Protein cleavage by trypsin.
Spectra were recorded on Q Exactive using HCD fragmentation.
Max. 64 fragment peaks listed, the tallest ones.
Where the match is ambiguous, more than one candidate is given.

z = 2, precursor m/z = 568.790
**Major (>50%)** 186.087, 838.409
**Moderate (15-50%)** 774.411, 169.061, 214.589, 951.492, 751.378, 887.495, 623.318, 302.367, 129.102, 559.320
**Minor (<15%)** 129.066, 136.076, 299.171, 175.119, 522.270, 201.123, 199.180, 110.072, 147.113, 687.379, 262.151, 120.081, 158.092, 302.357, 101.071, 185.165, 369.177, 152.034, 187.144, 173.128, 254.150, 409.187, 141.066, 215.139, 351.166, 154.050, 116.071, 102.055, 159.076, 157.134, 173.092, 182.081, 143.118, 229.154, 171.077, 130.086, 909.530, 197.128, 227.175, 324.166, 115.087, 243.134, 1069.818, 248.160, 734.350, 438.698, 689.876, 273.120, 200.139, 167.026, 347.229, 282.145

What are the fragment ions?
y1 = 175.12; y2 = 262.15; y3 = 409.19; y4 = 522.27; y5 = 623.32; y6 = 751.38; y7 = 838.41; y8 = 951.49; b2 = 186.09; b3 = 299.17; y5-CH4SO = 559.32; y6-CH4SO = 687.38; y6-NH3 = 734.35; y7-CH4SO = 774.41; y8-CH4SO = 887.50; b2-NH3 = 169.06; b3-NH3 = 282.15; b4-NH3 = 369.18; a2 = 158.09; int LS-CO = 173.13; int TL-CO = 187.14; int TL-H2O = 197.13; int LS = 201.12; int TL = 215.14; Imm-Q = 101.07

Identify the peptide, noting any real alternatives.
GQLSQTLM(ox)SR
ID confidence: firm

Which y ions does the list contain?
y1, y2, y3, y4, y5, y6, y7 and y8.

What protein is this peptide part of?
Electron transfer flavoprotein-ubiquinone oxidoreductase (I8Y58_001520, A0AAN5KR81), residues 186 to 195; the same sequence is also encoded elsewhere (other genes: 4).

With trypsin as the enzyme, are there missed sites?
No, none.

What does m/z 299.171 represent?
The peak at m/z 299.171 comes from b3, that is, the first 3 residues (GQL), charge 1+.